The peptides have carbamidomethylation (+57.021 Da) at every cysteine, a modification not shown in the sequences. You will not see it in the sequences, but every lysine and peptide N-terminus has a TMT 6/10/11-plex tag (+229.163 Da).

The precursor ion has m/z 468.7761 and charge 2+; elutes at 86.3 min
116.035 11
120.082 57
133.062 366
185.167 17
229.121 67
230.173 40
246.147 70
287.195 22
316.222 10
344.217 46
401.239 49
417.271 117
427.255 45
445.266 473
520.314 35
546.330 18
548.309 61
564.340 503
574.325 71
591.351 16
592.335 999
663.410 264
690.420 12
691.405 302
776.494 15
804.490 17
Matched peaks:
- 133.062: y1
- 246.147: y2
- 287.195: b1
- 344.217: b2
- 445.266: b3
- 592.335: b4
- 691.405: b5
- 804.490: b6
- 116.035: y1-NH3
- 229.121: y2-NH3
- 427.255: b3-H2O
- 574.325: b4-H2O
- 316.222: a2
- 417.271: a3
- 564.340: a4
- 663.410: a5
- 776.494: a6
- 120.082: immonium F
- 230.173: tag ion
Leading candidate: GGTFVLN
Reliability: 99%
Formula: C40[13C]4H70N9[15N]O12
Monoisotopic mass: 935.5279 Da
Mass error: +10.4 ppm
Intensity explained: 94%
Cleavages seen: 6 of 6
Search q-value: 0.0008
Observed mass: 935.538 Da
Specificity: one end was not made by the enzyme

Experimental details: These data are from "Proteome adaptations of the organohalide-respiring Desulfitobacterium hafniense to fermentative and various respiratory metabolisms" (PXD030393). Origin (species): Desulfitobacterium hafniense DCB-2. Conditions of this sample: strain: DCB-2; material: cells; extract: OFF-Gel peptide fraction; fraction: 05. Digestion enzyme: trypsin. Acquisition details: instrument Orbitrap Fusion Lumos, fragmentation HCD.